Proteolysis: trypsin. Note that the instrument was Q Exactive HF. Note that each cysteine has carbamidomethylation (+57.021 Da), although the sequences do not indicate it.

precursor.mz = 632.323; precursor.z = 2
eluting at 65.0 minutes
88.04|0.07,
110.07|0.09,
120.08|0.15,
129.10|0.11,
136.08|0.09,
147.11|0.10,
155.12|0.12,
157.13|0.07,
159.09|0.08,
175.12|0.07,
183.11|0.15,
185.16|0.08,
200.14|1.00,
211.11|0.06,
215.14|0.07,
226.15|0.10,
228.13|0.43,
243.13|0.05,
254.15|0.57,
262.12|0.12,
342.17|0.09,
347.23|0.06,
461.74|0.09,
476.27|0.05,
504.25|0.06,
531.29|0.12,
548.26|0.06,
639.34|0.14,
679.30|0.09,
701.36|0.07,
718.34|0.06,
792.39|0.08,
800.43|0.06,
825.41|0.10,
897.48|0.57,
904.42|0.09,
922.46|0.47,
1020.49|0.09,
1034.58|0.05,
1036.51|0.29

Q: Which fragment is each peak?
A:
ion	m/z
y1-H2O	129.10
immonium Y	136.08
y1	147.11
immonium W	159.09
a2	200.14
b2-NH3	211.11
b2	228.13
b3	342.17
y3	347.23
y7++	461.74
y4	476.27
y5	639.34
y6	825.41
y7	922.46
y8	1036.51

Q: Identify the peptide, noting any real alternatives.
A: NINPWYESLK
Confidence: almost certain
Other contenders: n/a